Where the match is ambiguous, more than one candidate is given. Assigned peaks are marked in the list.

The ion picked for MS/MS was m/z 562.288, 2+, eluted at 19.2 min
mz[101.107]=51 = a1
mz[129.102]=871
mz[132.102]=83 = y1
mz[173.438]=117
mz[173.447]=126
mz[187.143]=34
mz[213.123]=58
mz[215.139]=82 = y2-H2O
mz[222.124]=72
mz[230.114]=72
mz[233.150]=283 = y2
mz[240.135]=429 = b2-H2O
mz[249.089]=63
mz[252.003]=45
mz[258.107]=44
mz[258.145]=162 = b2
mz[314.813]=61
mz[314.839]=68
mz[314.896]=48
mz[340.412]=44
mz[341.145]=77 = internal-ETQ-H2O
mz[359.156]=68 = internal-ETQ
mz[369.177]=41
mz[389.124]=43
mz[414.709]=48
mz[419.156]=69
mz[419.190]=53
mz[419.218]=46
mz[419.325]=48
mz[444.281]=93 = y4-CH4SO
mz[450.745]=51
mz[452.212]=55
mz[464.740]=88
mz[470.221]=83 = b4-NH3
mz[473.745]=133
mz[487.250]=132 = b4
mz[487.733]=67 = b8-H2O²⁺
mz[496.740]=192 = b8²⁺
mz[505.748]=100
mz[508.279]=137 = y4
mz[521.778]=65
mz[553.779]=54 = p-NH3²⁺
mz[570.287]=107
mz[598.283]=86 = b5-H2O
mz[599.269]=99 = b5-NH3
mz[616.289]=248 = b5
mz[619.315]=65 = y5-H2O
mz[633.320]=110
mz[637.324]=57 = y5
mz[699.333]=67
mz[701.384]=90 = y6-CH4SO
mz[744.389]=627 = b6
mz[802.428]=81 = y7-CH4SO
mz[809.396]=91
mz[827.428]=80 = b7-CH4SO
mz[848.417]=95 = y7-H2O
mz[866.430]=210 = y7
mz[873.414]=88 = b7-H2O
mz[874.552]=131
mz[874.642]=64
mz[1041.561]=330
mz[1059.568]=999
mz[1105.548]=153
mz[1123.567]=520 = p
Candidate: KETQEKM[+15.9949]TI
Confidence: firm
Mods: oxidation on M7
Formula: C46H82N12O18S
Monoisotopic mass: 1122.5591 Da
Intensity explained: 48%
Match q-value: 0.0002
Organism: Homo sapiens
Observed mass: 1122.561 Da

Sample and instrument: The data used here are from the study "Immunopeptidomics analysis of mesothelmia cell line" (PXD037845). The sample under study is from Homo sapiens. Cryomilled cells lysed in IGEPAL buffer; HLA-I complexes captured with W6/32 antibody, eluted with 10% acetic acid, RP-HPLC fractionated into 48 fractions concatenated to 10; nanoLC C18 Orbitrap Fusion DDA, HCD, no enzyme. Keep in mind that nobody digested this sample with a protease before measuring it. Spectra were acquired on Orbitrap Fusion.